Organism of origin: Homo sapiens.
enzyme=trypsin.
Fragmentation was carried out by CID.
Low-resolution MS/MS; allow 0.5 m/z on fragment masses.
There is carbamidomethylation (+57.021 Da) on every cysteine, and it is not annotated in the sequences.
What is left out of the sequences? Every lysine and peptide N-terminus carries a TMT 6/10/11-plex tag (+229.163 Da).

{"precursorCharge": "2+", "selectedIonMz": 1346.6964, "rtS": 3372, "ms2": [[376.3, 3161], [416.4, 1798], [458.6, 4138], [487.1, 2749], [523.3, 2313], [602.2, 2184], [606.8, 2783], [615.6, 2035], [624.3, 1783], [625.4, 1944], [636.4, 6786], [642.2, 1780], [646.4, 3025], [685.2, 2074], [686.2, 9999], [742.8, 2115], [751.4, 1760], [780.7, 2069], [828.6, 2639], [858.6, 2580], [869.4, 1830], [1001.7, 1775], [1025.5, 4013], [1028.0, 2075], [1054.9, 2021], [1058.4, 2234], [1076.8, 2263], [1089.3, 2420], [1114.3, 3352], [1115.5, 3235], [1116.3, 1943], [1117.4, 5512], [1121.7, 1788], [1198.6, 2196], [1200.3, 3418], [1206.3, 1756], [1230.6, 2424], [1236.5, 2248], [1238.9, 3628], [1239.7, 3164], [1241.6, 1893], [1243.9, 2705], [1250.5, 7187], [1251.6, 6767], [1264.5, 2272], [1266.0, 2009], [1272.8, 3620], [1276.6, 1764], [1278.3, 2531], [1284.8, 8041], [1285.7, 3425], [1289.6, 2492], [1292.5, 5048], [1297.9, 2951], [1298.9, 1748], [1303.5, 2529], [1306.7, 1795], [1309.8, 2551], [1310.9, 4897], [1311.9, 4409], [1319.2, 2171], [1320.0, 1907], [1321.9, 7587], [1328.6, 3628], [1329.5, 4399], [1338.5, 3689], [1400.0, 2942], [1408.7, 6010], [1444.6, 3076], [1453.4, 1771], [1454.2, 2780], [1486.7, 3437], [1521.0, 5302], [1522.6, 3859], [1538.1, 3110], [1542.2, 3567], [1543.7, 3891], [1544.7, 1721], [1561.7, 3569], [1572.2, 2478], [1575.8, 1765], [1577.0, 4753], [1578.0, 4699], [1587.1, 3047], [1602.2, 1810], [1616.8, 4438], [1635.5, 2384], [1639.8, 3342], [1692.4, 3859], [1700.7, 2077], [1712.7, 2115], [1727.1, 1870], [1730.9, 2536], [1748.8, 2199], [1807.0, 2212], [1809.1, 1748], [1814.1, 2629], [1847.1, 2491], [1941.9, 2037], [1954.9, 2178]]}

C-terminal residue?
Lysine (K)

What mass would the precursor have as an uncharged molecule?
Computed: 2691.378 Da. Method: (m/z − 1.00728) × 2.

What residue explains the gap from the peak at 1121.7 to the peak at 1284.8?
They sit 163.1 apart, and that matches tyrosine (Y) (residue mass 163.1).

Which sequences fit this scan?
IDIDNSGYVSDYELQDLFK - almost certain, 99%

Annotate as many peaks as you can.
ion	m/z
y1	376.3
b2	458.6
y2	523.3
y3	636.4
b4	686.2
y4	751.4
b6-H2O	869.4
y7	1121.7
b10-NH3	1276.6
y8	1284.8
y8 iso1	1285.7
precursor-NH3^2+	1338.5
b11	1408.7
y10	1486.7
b13	1700.7
y12-H2O	1730.9
y12	1748.8
b14	1814.1
b15	1941.9